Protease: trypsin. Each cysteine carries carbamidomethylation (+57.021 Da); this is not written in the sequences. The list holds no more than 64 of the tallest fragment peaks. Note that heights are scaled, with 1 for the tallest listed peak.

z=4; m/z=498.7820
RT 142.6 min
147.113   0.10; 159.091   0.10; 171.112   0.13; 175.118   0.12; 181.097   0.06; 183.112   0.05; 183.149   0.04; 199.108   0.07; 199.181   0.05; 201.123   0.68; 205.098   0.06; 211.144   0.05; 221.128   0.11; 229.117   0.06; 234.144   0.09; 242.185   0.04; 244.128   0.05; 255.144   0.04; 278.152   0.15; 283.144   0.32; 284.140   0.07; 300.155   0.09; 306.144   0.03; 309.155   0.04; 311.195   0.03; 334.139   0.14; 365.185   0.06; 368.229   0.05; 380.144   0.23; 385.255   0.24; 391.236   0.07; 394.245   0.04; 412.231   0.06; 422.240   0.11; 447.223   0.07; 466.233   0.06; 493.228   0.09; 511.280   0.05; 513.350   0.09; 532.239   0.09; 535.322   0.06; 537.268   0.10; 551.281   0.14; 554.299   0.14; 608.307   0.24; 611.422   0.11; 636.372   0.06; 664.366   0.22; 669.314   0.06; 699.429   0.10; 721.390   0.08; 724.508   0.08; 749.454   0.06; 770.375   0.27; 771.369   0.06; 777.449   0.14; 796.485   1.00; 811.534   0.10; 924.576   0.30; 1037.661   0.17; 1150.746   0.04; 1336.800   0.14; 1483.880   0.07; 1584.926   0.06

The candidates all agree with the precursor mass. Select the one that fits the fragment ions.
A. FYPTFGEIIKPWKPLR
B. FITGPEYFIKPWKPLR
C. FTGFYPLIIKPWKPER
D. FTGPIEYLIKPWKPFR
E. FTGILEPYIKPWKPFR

A
Totals of matched b and y ions: 11 for A, 7 for B, 2 for C, 2 for D and 2 for E.

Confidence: very high, 99%
Interpreted peaks:
  159.091 imm. W
  175.118 y1
  283.144 a2
  300.155 int(GEI)
  306.144 int(TFG)
  334.139 int(FGE)
  368.229 y3-NH3
  385.255 y3
  412.231 int(KPW)
  447.223 int(FGEI)
  513.350 y4
  532.239 int(PTFGE)
  699.429 y5
  796.485 y6
  924.576 y7
  1037.661 y8
  1150.746 y9
  1336.800 y11
  1483.880 y12
  1584.926 y13